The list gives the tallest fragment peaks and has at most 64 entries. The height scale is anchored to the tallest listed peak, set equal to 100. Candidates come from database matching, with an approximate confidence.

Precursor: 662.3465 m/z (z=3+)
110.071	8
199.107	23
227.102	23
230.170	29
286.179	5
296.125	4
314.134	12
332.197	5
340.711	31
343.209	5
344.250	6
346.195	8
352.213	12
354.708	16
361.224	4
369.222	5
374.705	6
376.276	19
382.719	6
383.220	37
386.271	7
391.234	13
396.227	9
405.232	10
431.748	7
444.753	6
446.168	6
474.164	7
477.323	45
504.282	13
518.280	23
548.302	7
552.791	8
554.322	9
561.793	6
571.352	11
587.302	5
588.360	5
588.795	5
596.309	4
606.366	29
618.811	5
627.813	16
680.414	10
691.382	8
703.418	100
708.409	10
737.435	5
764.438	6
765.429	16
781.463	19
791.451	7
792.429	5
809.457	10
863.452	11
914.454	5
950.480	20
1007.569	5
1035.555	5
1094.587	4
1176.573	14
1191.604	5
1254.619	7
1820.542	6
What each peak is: 110.07 immonium H, 199.11 int. TP, 227.10 int. PE, 230.17 intact tag, 286.18 b3++, 296.13 int. PES-H2O, 314.13 int. PES, 343.21 y4-H2O++, 346.20 b4-NH3++, 352.21 y4++, 354.71 b4++, 376.28 y1, 386.27 b1, 396.23 b5-H2O++, 405.23 b5++, 444.75 b6-H2O++, 474.16 int. PESC[Carbamidomethyl], 477.32 y2, 518.28 b7++, 552.79 b8-H2O++, 554.32 b3-NH3, 561.79 b8++, 571.35 b3, 588.36 y3-H2O, 588.80 y8++, 606.37 y3, 680.41 a4, 691.38 b4-NH3, 703.42 y4, 708.41 b4, 781.46 a5, 791.45 b5-H2O, 792.43 b5-NH3, 809.46 b5, 863.45 y5, 950.48 y6, 1007.57 a7, 1035.56 b7, 1176.57 y8
Interpretation: [TMT6plex]-RANHTPESC[Carbamidomethyl]PETK[TMT6plex]
Conf.: 0.99
Other contenders: none in contention
Modifications: a TMT 6/10/11-plex tag on the N-terminus, carbamidomethylation on C9 and a TMT 6/10/11-plex tag on K13
Molecular formula: C77[13C]8H139N23[15N]2O27S
Share of listed intensity explained: 71%
Bond coverage: 10 of 12
Protein: Titin (Ttn, A2ASS6)
Location: 18950-18962
Organism: Mus musculus
Residues the ladder does not order: A2-N3, P6-E7

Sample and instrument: The sample under study is from Mus musculus. Experimental condition: strain: C57BL/6 background; material: tibialis anterior muscle; health: mixed: healthy and Duchenne muscular dystrophy models; time: 16 weeks of age; multiplexed genotypes: wild type, mdx, mdx52 (3 mice each). The proteins were cleaved with trypsin. For these measurements the instrument was Q Exactive and fragmentation was done by HCD.